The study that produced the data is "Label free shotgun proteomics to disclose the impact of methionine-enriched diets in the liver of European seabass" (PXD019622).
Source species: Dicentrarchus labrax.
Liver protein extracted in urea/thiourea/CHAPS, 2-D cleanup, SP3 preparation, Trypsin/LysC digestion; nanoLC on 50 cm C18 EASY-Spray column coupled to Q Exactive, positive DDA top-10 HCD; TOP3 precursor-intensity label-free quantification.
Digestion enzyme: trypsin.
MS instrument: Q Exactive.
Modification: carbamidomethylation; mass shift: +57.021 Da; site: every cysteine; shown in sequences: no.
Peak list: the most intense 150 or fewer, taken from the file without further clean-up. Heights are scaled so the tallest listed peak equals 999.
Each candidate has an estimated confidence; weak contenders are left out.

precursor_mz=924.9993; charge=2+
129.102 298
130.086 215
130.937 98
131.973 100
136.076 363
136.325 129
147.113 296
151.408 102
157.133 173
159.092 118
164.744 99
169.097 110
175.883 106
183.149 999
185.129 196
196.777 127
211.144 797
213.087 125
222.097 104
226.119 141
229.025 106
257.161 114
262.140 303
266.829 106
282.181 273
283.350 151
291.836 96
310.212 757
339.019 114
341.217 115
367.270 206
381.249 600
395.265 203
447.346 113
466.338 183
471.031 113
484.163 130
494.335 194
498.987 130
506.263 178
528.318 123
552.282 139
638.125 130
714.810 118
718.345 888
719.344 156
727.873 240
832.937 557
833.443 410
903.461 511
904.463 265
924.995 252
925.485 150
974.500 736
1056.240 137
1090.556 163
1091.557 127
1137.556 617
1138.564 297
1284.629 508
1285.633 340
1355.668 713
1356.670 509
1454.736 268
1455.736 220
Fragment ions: 147.113: y(1) +K, 262.140: y(2) +D, 506.263: y(4) +ML, 718.345: y(6) +PD, 903.461: y(8) +GK, 974.500: y(9) +A, 1137.556: y(10) +Y, 1284.629: y(11) +F, 1355.668: y(12) +A, 1454.736: y(13) +V, 727.873: y(13)(2+), 832.937: y(15)(2+) +PI, 185.129: b(2) +LA, 282.181: b(3) +P, 395.265: b(4) +I, 494.335: b(5) +V, 129.102: y(1)-H2O, 130.086: y(1)-NH3, 157.133: a(2), 367.270: a(4), 466.338: a(5), 924.995: precursor(2+), 169.097: internal-AP, 183.149: internal-PI-CO, 211.144: internal-PI, 213.087: internal-PD, 257.161: internal-AGK, 310.212: internal-PIV, 381.249: internal-APIV, 528.318: internal-PIVAF, 136.076: Imm-Y, 719.344: y(6) 13C, 833.443: y(15)(2+) 13C, 904.463: y(8) 13C, 1138.564: y(10) 13C, 1285.633: y(11) 13C, 1356.670: y(12) 13C, 1455.736: y(13) 13C
What it could be:
#1 LAPIVAFYAGKPDMLDK, 0.99
Elemental formula: C87H137N19O23S | Calculated mass: 1847.9855 Da | Precursor mass error: -0.8 ppm | Matched intensity: 81% | Bonds covered: 12 of 16 | Species: Dicentrarchus labrax | Observed mass: 1847.984 Da | Order not shown by the fragments: L1-A2, G10-K11, P12-D13, M14-L15